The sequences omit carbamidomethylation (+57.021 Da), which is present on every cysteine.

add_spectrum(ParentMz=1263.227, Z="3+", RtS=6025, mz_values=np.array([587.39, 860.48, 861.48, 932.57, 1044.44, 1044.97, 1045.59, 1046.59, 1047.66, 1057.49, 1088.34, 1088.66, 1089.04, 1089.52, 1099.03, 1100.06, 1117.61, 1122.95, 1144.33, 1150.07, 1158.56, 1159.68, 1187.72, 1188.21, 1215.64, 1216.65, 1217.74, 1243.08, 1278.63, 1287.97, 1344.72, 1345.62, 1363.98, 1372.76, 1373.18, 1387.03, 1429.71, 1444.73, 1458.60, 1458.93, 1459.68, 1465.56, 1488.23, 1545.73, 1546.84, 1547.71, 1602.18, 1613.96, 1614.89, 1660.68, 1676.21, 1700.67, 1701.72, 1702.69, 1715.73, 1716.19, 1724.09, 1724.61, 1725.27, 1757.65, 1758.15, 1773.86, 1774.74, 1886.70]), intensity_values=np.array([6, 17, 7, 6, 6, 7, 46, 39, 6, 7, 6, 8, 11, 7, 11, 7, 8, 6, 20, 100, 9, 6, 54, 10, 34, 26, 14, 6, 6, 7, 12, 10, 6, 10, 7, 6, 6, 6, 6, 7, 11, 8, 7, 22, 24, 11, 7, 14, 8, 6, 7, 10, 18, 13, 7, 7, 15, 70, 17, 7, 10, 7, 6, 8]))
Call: VELPSCESDTDAHCVGEGADLSNEGINACLQALGAK
Posterior probability: 90%
Modifications: only the fixed ones
Elemental formula: C153H247N45O61S3
Theoretical neutral mass: 3786.6771 Da
Cleavages seen: 13 of 35
From protein: Uncharacterized protein (AB1Y20_009951, A0AB34K5Z0)
Location: 98-133
Protein's organism: Prymnesium parvum
Cleavage: one end was not made by the enzyme
Order taken from the database: V1-L3, P4-A12, H13-V15, G18-A19, D20-L21, S22-N23, N27-A28, C29-L30, Q31-K36
Assigned peaks: 587.39 y(6) | 860.48 y(8) | 1045.59 y(10) | 1158.56 y(11) | 1215.64 y(12) | 1344.72 y(13) | 1545.73 y(15) | 1773.86 y(17) | 1044.97 y(21)++ | 1243.08 y(24)++ | 1724.09 y(33)++ | 1700.67 b(15) | 1757.65 b(16) | 1886.70 b(17) | 861.48 y(8) 13C | 1046.59 y(10) 13C | 1159.68 y(11) 13C | 1216.65 y(12) 13C | 1345.62 y(13) 13C | 1546.84 y(15) 13C | 1774.74 y(17) 13C

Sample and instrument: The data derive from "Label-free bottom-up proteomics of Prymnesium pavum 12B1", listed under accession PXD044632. The sample under study is from Prymnesium parvum. Recorded for this sample: strain: 12B1; material: lyophilized cell pellet; extract: tryptic peptides (urea/SDS lysate). Digestion protease: trypsin. Mass spectrometer Orbitrap Fusion, fragmentation CID. Low-resolution MS/MS; allow 0.5 m/z on fragment masses.